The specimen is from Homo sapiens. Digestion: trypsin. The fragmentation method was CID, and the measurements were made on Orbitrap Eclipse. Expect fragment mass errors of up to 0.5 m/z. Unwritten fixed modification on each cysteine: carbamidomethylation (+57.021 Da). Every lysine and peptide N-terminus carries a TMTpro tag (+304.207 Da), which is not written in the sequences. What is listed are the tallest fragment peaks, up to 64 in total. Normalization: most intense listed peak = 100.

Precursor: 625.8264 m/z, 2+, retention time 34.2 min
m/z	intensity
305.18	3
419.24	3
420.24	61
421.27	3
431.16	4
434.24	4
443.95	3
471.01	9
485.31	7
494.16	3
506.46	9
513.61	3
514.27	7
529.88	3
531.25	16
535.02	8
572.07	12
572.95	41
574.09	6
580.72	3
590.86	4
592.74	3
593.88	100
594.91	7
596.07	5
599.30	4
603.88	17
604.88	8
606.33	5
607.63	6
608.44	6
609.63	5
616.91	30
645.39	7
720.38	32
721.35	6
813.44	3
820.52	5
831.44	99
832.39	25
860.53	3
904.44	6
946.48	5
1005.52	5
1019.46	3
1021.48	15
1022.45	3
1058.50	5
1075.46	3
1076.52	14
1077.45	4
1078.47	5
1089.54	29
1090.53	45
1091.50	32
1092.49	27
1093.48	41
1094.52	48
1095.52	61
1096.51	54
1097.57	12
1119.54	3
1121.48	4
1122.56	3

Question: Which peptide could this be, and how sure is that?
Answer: DWNPSTAR [very strong, 99%]

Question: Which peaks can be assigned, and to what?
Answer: 420.24 (b1); 421.27 (b1 isotope); 434.24 (y4); 514.27 (y5-NH3); 531.25 (y5); 606.33 (b2); 616.91 (precursor-H2O^2+); 645.39 (y6); 720.38 (b3); 721.35 (b3 isotope); 813.44 (y7-H2O); 831.44 (y7); 832.39 (y7 isotope); 904.44 (b5); 1005.52 (b6); 1058.50 (b7-H2O); 1076.52 (b7); 1077.45 (b7 isotope)

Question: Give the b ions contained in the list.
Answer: b1, b2, b3, b5, b6 and b7.